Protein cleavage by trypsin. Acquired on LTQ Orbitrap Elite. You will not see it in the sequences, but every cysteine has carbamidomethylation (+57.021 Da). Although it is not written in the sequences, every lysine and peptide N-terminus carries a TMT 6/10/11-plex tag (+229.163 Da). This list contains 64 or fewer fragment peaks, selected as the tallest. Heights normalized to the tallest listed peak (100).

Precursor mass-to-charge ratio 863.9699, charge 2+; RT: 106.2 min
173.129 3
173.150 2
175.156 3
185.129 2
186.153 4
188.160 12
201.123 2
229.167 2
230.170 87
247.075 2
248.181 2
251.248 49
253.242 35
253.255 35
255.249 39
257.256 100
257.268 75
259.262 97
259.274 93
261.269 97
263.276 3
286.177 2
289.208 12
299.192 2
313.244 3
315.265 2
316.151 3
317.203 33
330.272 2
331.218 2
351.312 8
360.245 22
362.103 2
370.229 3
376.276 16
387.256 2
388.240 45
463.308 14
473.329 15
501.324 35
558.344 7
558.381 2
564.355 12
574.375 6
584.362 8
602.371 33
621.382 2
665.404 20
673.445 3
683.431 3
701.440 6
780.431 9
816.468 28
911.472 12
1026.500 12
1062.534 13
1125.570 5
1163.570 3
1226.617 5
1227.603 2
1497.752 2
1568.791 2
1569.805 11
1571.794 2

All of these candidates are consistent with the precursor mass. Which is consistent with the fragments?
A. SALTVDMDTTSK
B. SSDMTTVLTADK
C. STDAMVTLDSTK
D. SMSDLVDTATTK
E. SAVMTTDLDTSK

Choice A, SALTVDMDTTSK.

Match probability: 0.99
Annotated peaks:
- 230.17: whole tag
- 388.24: b(2)
- 501.32: b(3)
- 317.20: b(1)
- 602.37: b(4)
- 816.47: b(6)
- 360.25: a(2)
- 665.40: y(4)
- 376.28: y(1)
- 473.33: a(3)
- 463.31: y(2)
- 1062.53: b(8)
- 289.21: a(1)
- 911.47: y(6)
- 564.36: y(3)
- 1026.50: y(7)
- 780.43: y(5)
- 584.36: b(4)-H2O
- 701.44: b(5)
- 574.38: a(4)
- 1226.62: y(9)
- 1125.57: y(8)
- 316.15: int(TVD)
- 673.45: a(5)
- 683.43: b(5)-H2O
- 370.23: b(2)-H2O
- 362.10: int(DMD)
- 286.18: int(ALT)